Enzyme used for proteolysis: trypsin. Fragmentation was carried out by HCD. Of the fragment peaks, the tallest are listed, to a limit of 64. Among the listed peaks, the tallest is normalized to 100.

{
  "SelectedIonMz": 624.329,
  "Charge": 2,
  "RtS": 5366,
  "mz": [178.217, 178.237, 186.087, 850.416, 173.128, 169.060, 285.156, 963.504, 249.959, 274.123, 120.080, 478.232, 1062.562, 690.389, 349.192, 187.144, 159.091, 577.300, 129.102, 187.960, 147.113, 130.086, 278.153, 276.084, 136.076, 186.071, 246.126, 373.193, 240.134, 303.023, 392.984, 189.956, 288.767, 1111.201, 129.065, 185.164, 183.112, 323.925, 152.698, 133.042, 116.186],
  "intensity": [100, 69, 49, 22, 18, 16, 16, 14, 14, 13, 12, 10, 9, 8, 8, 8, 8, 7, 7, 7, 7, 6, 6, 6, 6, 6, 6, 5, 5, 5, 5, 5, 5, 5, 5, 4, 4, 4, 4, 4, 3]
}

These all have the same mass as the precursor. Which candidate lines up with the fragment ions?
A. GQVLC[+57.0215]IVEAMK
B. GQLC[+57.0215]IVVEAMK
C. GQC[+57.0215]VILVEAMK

Answer: A, GQVLC[+57.0215]IVEAMK. How many b and y ions match? 11 for A, 7 for B and 8 for C.

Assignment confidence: 0.99
Peak annotations: b_2 (186.09) | y_7 (850.42) | b_2-NH3 (169.06) | b_3 (285.16) | y_8 (963.50) | y_4 (478.23) | y_9 (1062.56) | y_6 (690.39) | y_3 (349.19) | y_5 (577.30) | y_1-H2O (129.10) | y_1 (147.11) | y_1-NH3 (130.09) | y_2 (278.15) | int(VLC[+57.0215]) (373.19) | immonium C(cam) (133.04)